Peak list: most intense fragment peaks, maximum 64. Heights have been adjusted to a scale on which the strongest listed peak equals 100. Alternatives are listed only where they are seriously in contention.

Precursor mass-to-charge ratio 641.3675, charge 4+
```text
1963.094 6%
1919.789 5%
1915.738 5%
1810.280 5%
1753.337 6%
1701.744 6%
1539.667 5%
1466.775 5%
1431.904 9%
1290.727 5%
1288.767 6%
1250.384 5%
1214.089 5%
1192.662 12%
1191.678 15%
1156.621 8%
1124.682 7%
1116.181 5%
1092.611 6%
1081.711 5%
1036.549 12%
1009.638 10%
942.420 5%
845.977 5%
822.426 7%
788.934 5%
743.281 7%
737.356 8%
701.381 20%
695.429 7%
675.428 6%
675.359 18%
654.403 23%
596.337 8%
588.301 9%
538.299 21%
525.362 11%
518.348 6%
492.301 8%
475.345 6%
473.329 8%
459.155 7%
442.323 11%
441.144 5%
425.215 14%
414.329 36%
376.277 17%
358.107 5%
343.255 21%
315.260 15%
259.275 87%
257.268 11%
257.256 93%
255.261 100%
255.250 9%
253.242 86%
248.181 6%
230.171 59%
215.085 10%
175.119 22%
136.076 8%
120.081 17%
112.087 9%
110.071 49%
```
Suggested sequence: [+229.1629]-IVM[+15.9949]ELRADVVPK[+229.1629]TAENFR
Match probability: 90%
Lower-ranked matches: n/a
PTMs: a TMT 6/10/11-plex tag on the N-terminus, oxidation on M3 and a TMT 6/10/11-plex tag on K12; Precursor mass error: +0.1 ppm; Bonds covered: 6 of 17; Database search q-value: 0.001; Protein's organism: Mytilus galloprovincialis; Observed mass: 2561.441 Da; Residues whose order the peaks leave open: M3-V9, P11-K12, T13-F17
Fragment assignments: whole tag 230.17, a_2 414.33, b_4-64 654.40, y_1 175.12, b_1 343.26, imm(F) 120.08, y_8 1191.68, a_1 315.26, b_3-64 525.36, b_2 442.32, imm(R-17) 112.09, y_8^2+ 596.34, y_6 737.36, b_8-17 1156.62, y_9 1290.73

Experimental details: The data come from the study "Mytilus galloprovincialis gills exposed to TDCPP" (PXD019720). The biological material was derived from Mytilus galloprovincialis. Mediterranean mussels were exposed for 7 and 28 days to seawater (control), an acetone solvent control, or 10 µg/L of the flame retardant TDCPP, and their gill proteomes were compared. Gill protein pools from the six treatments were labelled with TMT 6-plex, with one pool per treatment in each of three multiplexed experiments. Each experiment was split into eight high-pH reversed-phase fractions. The digesting enzyme was trypsin. Data acquired on LTQ Orbitrap Elite.